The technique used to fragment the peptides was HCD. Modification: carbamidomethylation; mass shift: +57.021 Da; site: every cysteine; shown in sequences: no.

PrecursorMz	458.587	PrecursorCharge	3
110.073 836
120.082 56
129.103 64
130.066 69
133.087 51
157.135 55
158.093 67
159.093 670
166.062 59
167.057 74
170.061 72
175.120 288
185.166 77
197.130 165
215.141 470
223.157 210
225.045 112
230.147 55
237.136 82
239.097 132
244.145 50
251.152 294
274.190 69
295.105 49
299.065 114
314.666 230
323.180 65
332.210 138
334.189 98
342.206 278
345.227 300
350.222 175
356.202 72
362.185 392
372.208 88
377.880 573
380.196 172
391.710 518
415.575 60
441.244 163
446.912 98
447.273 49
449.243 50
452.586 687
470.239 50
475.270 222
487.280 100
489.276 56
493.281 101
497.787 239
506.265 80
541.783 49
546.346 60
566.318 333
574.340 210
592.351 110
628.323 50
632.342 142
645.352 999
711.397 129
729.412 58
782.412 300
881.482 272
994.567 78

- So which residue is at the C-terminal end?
  R (arginine).

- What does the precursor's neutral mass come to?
  Multiplying (m/z − 1.00728) by 3 gives a neutral mass of 1372.739 Da.

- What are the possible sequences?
  ELHLVHWNAVR, probability 99%

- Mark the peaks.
  y1+ = 175.120 | y2+ = 274.190 | y3+ = 345.227 | y5+ = 645.352 | y5++ = 323.180 | y6+ = 782.412 | y6++ = 391.710 | y7+ = 881.482 | y7++ = 441.244 | y8+ = 994.567 | y8++ = 497.787 | y9++ = 566.318 | y9+++ = 377.880 | y10+++ = 415.575 | b3+ = 380.196 | b4+ = 493.281 | b5+ = 592.351 | b6+ = 729.412 | y1-NH3+ = 158.093 | y5-NH3+ = 628.323 | y5-NH3++ = 314.666 | y8-NH3++ = 489.276 | b3-H2O+ = 362.185 | b4-H2O+ = 475.270 | b5-H2O+ = 574.340 | b6-H2O+ = 711.397 | b6-H2O++ = 356.202 | b7-H2O++ = 449.243 | b8-H2O++ = 506.265 | b9-H2O++ = 541.783 | a2+ = 215.141 | parent-H2O+++ = 452.586 | int. LH-CO = 223.157 | int. VH = 237.136 | int. LH = 251.152 | int. HLV = 350.222 | int. HLVH = 487.280 | H immonium = 110.073 | W immonium = 159.093